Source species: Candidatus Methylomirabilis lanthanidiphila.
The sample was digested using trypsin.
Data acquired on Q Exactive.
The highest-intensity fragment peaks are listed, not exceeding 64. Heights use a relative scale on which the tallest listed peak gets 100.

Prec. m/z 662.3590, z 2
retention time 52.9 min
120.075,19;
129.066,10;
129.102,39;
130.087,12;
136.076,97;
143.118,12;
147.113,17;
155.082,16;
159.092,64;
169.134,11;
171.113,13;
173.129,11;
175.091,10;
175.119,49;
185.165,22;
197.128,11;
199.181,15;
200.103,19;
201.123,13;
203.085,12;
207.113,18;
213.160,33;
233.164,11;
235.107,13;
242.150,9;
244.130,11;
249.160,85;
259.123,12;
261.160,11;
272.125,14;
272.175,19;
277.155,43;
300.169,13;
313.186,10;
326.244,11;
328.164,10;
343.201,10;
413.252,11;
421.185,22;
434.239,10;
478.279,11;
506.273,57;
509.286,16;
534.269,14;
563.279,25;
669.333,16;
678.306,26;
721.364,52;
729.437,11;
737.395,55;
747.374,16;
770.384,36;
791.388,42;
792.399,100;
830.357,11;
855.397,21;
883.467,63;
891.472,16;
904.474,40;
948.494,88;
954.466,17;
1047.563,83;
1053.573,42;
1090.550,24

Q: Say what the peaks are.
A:
mz,ion
136.076,imm Y
175.119,y1
249.160,a2
277.155,b2
478.279,y4
721.364,y7
792.399,y8
891.472,y9
948.494,y10
1047.563,y11

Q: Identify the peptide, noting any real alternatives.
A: YIVGVAGGEFGVR
Assignment confidence: confident

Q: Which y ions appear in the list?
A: y1, y4, y7, y8, y9, y10 and y11.

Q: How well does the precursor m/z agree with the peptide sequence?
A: Calculation gives m/z 662.3564, hence an error of +3.9 ppm.

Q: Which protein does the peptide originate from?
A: Methanol dehydrogenase (MELA_00916, A0A564ZHB1), residues 197 to 209.

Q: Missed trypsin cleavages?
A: Zero missed sites.